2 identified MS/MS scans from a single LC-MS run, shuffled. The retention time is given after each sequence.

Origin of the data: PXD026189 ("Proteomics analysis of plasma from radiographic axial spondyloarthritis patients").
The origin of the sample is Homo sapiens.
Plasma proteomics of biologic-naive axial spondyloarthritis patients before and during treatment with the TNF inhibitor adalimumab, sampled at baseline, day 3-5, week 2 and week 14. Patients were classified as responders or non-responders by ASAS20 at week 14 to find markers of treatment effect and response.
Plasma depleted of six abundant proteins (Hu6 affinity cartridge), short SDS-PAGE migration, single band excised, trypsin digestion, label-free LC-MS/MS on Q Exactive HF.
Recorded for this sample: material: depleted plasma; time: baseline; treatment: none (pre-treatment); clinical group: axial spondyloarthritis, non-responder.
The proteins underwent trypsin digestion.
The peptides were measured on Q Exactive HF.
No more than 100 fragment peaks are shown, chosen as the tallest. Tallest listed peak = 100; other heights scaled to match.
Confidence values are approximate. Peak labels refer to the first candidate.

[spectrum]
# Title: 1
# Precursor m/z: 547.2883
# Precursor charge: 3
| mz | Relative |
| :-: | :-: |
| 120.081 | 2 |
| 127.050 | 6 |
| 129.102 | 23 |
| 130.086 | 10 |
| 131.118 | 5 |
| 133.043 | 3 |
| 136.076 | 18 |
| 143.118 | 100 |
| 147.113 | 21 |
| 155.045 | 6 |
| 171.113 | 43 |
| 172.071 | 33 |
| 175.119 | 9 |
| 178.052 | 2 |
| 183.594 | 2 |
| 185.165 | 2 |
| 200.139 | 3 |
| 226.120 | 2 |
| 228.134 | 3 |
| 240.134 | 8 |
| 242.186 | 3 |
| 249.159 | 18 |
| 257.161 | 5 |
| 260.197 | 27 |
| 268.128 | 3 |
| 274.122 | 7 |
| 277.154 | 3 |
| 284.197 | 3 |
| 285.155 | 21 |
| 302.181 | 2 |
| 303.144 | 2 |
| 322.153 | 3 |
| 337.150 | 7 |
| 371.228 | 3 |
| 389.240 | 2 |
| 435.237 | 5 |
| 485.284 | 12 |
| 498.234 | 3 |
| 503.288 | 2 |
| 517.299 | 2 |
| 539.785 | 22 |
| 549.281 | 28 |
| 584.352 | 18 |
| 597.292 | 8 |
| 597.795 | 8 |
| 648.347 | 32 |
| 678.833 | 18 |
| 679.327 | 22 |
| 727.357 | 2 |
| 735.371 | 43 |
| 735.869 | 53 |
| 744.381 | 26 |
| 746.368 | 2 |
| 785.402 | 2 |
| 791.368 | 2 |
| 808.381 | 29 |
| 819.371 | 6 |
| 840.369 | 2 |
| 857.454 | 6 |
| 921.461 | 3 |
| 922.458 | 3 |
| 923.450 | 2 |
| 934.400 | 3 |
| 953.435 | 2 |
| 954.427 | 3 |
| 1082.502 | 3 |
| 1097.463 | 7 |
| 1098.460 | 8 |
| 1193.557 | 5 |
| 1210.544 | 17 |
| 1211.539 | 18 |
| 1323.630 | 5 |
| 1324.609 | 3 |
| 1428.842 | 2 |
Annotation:
129.102	y1-H2O
130.086	y1-NH3
136.076	Y immonium
143.118	a2
147.113	y1
171.113	b2
242.186	y2-H2O
260.197	y2
284.197	b3
371.228	y3-H2O
389.240	y3
517.299	y4
539.785	y8++
678.833	y10++
735.371	y11++
735.869	y11++ 13C
Possible peptides:
1. AVLYN[+0.9840]YRQNQELK [90%]
2. AVLYNYRQ[+0.9840]NQELK [5%]
The fragments leave the site open.
Elution time: 38.1 minutes

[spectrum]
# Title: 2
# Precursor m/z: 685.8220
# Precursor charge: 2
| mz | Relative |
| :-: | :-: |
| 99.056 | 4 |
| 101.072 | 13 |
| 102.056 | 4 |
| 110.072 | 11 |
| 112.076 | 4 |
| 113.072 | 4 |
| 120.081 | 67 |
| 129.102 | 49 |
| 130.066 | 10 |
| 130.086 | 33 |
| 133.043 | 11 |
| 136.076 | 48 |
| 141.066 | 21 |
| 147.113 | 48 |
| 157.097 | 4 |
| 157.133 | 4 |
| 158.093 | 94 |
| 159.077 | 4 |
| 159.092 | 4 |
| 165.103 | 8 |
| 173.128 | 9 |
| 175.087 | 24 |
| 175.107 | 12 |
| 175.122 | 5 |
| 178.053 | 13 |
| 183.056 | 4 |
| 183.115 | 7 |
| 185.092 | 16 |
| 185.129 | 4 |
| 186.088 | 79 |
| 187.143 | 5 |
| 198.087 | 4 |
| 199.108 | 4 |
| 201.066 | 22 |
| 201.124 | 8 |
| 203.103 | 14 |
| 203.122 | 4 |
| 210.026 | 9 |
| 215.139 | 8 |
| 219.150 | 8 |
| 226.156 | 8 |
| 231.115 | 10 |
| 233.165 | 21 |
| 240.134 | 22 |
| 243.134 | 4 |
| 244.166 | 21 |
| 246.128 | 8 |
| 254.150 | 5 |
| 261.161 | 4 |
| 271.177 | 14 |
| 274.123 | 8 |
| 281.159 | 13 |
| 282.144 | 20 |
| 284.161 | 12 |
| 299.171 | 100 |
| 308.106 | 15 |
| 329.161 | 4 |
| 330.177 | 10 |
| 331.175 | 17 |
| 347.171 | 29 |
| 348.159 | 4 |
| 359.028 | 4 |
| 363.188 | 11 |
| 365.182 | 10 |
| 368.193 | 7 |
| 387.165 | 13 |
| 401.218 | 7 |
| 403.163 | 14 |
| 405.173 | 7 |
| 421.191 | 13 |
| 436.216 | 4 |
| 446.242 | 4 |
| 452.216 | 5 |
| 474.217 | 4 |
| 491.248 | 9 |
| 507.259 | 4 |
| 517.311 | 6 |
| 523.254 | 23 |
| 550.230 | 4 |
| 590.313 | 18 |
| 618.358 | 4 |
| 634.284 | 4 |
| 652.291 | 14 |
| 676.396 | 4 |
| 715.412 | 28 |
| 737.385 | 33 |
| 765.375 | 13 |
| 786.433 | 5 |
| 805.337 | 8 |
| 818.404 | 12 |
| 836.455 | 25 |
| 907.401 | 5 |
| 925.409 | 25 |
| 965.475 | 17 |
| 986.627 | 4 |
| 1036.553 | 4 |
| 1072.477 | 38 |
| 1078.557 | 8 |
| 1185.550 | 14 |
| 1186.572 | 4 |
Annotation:
102.056	E immonium
120.081	F immonium
129.102	y1-H2O
130.086	y1-NH3
133.043	C(cam) immonium
141.066	SA-H2O internal
147.113	y1
157.133	AL-CO internal
158.093	a2
159.077	SA internal
159.092	W immonium
185.129	AL internal
186.088	b2
215.139	LE-CO internal
233.165	LF-CO internal
243.134	LE internal
246.128	C[+57.0215]L-CO internal
261.161	LF internal
271.177	a3
274.123	C[+57.0215]L internal
281.159	b3-H2O
282.144	b3-NH3
299.171	b3
308.106	FC[+57.0215] internal
347.171	y2-H2O
348.159	y2-NH3
365.182	y2
403.163	C[+57.0215]LE internal
421.191	LFC[+57.0215] internal
436.216	y3
446.242	b4
523.254	y4
550.230	FC[+57.0215]LE internal
634.284	y5-H2O
652.291	y5
765.375	y6
907.401	y7-H2O
925.409	y7
1072.477	y8
1185.550	y9
Possible peptides:
1. NALFC[+57.0215]LESAW[+31.9898]K [90%]
Elution time: 78.8 minutes